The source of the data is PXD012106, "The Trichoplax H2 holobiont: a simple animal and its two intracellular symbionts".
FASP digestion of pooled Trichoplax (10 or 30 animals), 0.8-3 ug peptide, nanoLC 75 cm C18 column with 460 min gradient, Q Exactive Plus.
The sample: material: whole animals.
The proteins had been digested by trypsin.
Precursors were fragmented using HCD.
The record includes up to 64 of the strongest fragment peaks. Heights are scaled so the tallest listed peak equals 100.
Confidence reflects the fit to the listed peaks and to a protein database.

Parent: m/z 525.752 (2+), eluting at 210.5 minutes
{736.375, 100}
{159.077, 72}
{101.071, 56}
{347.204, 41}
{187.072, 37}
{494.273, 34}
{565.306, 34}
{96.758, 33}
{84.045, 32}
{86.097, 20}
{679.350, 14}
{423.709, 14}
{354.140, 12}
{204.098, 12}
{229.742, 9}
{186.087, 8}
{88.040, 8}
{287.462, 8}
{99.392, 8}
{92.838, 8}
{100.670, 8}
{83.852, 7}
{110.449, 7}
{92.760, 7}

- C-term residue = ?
  R, arginine.

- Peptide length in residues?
  A total of 10 residues.

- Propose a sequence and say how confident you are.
  DAQGNAFATR 0.99

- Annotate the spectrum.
  y7 736.375, a2 159.077, immonium Q 101.071, y3 347.204, b2 187.072, y4 494.273, y5 565.306, immonium Q-NH3 84.045, y6 679.350, b4-H2O 354.140, int QG 186.087, a1 88.040

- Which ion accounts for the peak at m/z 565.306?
  mz=565.306; ion=y5; description=the last 5 residues (AFATR), charge 1+